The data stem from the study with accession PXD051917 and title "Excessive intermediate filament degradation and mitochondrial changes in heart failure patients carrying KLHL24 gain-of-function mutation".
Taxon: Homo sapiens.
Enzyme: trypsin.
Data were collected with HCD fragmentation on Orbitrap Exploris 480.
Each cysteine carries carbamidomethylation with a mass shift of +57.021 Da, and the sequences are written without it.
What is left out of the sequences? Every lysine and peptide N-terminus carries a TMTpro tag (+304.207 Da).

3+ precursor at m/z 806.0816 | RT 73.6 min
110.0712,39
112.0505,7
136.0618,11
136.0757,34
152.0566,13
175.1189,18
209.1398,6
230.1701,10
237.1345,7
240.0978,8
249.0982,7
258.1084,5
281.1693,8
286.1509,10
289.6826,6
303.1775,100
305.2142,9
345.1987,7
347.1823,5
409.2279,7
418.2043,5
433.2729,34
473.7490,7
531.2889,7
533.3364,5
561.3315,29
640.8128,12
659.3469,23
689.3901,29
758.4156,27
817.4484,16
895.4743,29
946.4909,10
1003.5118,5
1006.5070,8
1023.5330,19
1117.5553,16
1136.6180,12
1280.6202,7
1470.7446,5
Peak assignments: y1 +R 175.1189, y2 +Q 303.1775, y3 +D 418.2043, y4 +L 531.2889, y5 +Q 659.3469, y6 +V 758.4156, y7 +H 895.4743, y8 +Q 1023.5330, y9 +L 1136.6180, y12 +GNY 1470.7446, b1 +Q 433.2729, b2 +Q 561.3315, b3 +Q 689.3901, b4 +Q 817.4484, b5 +E 946.4909, b6 +G 1003.5118, b7 +N 1117.5553, b8 +Y 1280.6202, y2-NH3 286.1509, y8-NH3 1006.5070, a2 533.3364, int HV-CO 209.1398, int HV 237.1345, int QE-H2O 240.0978, int QE 258.1084, imm H 110.0712, imm Y 136.0757, whole tag 305.2142
First choice: QQQQEGNYLQHVQLDQR - almost certain
Error: +0.6 ppm | Bond coverage: 16 of 16 | Protein match: RanBP-type and C3HC4-type zinc finger-containing protein 1 (RBCK1, Q9BYM8) | Protein positions: 255-271 | Species: Homo sapiens